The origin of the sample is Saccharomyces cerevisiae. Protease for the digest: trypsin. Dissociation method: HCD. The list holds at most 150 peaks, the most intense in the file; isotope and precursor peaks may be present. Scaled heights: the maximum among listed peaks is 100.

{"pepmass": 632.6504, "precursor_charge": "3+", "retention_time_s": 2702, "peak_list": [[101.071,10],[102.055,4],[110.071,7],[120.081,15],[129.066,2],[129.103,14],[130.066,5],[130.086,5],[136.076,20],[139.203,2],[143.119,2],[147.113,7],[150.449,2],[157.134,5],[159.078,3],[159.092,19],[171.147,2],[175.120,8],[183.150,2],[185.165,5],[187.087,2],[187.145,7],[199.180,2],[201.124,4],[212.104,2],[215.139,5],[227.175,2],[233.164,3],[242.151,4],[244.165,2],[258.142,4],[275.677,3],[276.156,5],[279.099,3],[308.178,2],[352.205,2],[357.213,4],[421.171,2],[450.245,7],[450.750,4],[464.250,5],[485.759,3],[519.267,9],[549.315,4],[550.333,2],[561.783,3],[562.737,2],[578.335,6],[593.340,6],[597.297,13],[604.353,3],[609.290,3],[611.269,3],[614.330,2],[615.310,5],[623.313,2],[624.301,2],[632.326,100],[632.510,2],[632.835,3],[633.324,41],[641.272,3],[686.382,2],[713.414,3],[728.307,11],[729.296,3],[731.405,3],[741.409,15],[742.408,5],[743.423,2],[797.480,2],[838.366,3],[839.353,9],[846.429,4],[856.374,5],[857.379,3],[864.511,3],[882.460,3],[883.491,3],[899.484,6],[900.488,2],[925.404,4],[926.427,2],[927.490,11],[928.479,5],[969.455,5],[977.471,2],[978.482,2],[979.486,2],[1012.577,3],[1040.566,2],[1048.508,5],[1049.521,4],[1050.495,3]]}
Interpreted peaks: y1 147.113 | y2 276.156 | y5 641.272 | y6 728.307 | y7 856.374 | y8 969.455 | b2 212.104 | b5 578.335 | b6 741.409 | b7 927.490 | b7++ 464.250 | b8 1040.566 | y1-H2O 129.103 | y1-NH3 130.086 | y2-H2O 258.142 | y2-NH3++ 130.066 | y3-H2O++ 187.087 | y7-H2O 838.366 | y7-NH3 839.353 | a6 713.414 | a8 1012.577 | immonium Q 101.071 | immonium E 102.055 | immonium Y 136.076 | immonium W 159.092 | b6 M+1 742.408 | y7 M+1 857.379
Suggested sequence: PNRPIYWIQSSYDEK
Certainty: high, 99%
Modifications: none
Formula: C87H126N22O26
Calculated monoisotopic mass: 1894.9214 Da
Mass error: +4.2 ppm
Intensity explained: 33%
Cleavages seen: 9 of 14
Organism: Saccharomyces cerevisiae
Peptide ends: one end was not made by the enzyme